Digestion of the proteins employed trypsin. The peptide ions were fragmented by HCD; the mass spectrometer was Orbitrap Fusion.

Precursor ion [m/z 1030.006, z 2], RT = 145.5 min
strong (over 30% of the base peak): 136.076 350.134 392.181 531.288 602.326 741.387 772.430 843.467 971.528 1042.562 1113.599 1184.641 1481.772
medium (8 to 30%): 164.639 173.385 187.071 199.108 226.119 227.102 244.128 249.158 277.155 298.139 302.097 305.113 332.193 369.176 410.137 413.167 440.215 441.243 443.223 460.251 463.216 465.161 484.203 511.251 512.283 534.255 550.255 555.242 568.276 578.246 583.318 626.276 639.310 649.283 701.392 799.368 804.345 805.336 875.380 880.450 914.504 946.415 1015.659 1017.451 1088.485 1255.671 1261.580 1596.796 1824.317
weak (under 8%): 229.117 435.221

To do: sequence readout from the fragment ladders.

Precursor at m/z 1030.006 and 2+, hence neutral mass 2057.997 Da.

Take water plus a proton (19.018) as the start and read the y series from the C-terminus:
y(n) 332.193: +313.175 = an unread stretch
y(n) 460.251: +128.058 = Q
y(n) 531.288: +71.037 = A
y(n) 602.326: +71.038 = A
y(n) 701.392: +99.066 = V
y(n) 772.430: +71.038 = A
y(n) 843.467: +71.037 = A
y(n) 914.504: +71.037 = A
y(n) 971.528: +57.024 = G
y(n) 1042.562: +71.034 = A
y(n) 1113.599: +71.037 = A
y(n) 1184.641: +71.042 = A
y(n) 1255.671: +71.030 = A
y(n) 1481.772: +226.101 = a gap consistent with E + P
y(n) 1596.796: +115.024 = D
Last y ion to MH+: 462.21 = an unread stretch

b series, reading in from the N-terminus, initial value a proton (1.007):
b(n) 187.071: +186.064 = a gap consistent with W, or A + D, or E + G
b(n) 350.134: +163.063 = Y
b(n) 463.216: +113.082 = L/I
b(n) 578.246: +115.030 = D
b(n) 804.345: +226.099 = a gap consistent with E + P
b(n) 875.380: +71.035 = A
b(n) 946.415: +71.035 = A
b(n) 1017.451: +71.036 = A
b(n) 1088.485: +71.034 = A

The steps fix [gap 186.064]YLD[gap 226.099]AAAAGAAAVAAQ[gap 313.175], where a mass stands for residues that they leave open. L stands for leucine or isoleucine, which have the same mass.

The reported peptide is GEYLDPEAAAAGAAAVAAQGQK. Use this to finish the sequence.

GE accounts for the 186.064 gap (calc. 186.064).
PE accounts for the 226.099 gap (calc. 226.095).
GQK accounts for the 313.175 gap (calc. 313.175).
Total: 2058.002 Da calculated, 2057.997 Da from the precursor.

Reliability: 99%
Annotated peaks:
mz,ion
332.193,y_3
460.251,y_4
531.288,y_5
602.326,y_6
701.392,y_7
772.430,y_8
843.467,y_9
914.504,y_10
971.528,y_11
1042.562,y_12
1113.599,y_13
1184.641,y_14
1255.671,y_15
1481.772,y_17
741.387,y_17++
1596.796,y_18
187.071,b_2
350.134,b_3
463.216,b_4
578.246,b_5
804.345,b_7
875.380,b_8
946.415,b_9
1017.451,b_10
1088.485,b_11
443.223,y_4-NH3
435.221,a_4
199.108,int(PE-CO)
227.102,int(PE)
229.117,int(LD)
249.158,int(YL-CO)
277.155,int(YL)
298.139,int(PEA)
369.176,int(PEAA)
392.181,int(YLD)
413.167,int(DPEA)
440.215,int(PEAAA)
511.251,int(PEAAAA)
136.076,Imm-Y